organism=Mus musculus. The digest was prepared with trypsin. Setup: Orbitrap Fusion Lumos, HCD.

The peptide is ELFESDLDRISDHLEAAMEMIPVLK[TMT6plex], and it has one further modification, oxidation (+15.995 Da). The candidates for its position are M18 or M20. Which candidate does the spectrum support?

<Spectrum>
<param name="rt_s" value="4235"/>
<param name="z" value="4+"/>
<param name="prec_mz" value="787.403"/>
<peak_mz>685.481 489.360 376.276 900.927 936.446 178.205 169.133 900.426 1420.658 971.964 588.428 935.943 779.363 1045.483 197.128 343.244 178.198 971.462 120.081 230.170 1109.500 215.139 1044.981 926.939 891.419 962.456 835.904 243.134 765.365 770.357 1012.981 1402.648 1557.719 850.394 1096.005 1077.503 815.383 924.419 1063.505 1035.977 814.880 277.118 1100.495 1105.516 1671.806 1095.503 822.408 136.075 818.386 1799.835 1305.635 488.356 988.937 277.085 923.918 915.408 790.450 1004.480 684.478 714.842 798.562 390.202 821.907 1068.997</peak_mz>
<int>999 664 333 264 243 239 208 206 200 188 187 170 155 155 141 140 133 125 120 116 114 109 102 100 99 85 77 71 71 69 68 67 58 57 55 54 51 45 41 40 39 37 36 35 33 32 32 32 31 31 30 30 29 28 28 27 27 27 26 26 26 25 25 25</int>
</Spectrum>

Take b18^2 at 1044.981 and b19^2 at 1109.500: this evidence fits M18 and not M20. The site is M18, that is, ELFESDLDRISDHLEAAM[Oxidation]EMIPVLK[TMT6plex].

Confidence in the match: near certain, 98%
Peak labels: y4 (685.481), y2 (489.360), y1 (376.276), b15^2+i (900.927), b16^2+i (936.446), int. PV-CO (169.133), b15^2 (900.426), b12 (1420.658), b17^2+i (971.964), y3 (588.428), b16^2 (935.943), b13^2 (779.363), b18^2+i (1045.483), int. PV (197.128), y4^2 (343.244), b17^2 (971.462), Imm-F (120.081), tag ion (230.170), b19^2 (1109.500), a2 (215.139), b18^2 (1044.981), b16-H2O^2 (926.939), b15-H2O^2 (891.419), b17-H2O^2 (962.456), b14^2 (835.904), b2 (243.134), b13-H2O^2 (770.357), b12-H2O (1402.648), b13 (1557.719), b18-H2O^2 (1035.977), int. FE (277.118), b19-H2O^2 (1100.495), b9 (1105.516), b15 (1799.835), b11 (1305.635), int. M[Oxidation]E (277.085), y5 (798.562), b3 (390.202)